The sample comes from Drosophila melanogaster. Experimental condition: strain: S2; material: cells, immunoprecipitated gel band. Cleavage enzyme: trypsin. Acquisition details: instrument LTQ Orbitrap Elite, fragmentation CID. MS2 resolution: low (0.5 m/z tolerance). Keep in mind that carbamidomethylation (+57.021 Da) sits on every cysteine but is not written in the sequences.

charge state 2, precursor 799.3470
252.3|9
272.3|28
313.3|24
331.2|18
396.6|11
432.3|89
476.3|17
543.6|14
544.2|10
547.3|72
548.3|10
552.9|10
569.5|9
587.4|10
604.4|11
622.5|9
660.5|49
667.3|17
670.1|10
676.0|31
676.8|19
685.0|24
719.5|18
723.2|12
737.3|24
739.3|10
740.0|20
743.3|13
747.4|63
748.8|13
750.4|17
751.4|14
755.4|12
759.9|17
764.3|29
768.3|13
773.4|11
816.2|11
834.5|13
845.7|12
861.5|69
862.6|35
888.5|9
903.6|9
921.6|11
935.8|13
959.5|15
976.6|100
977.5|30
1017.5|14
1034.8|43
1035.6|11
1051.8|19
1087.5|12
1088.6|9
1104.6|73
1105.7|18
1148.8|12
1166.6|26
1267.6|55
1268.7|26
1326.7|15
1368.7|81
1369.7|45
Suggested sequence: TQTYQDNSLDCPR (confidence 0.99)
Elemental formula: C64H100N20O26S; Monoisotopic mass: 1596.6838 Da; Explained intensity: 69%; Bonds covered: 10 of 12; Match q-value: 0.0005; Taxon: Drosophila melanogaster; Order not shown by the fragments: T1-Q2, P12-R13
Peak identities: 272.3 = y2+, 313.3 = b3-H2O+, 331.2 = b3+, 432.3 = y3+, 476.3 = b4-H2O+, 547.3 = y4+, 548.3 = y4+ isotope, 552.9 = y9++, 604.4 = b5-H2O+, 622.5 = b5+, 660.5 = y5+, 685.0 = y11++, 719.5 = b6-H2O+, 737.3 = b6+, 747.4 = y6+, 861.5 = y7+, 862.6 = y7+ isotope, 921.6 = b8-NH3+, 959.5 = y8-NH3+, 976.6 = y8+, 977.5 = y8+ isotope, 1087.5 = y9-NH3+, 1088.6 = y9-NH3+ isotope, 1104.6 = y9+, 1105.7 = y9+ isotope, 1166.6 = b10+, 1267.6 = y10+, 1268.7 = y10+ isotope, 1326.7 = b11+, 1368.7 = y11+, 1369.7 = y11+ isotope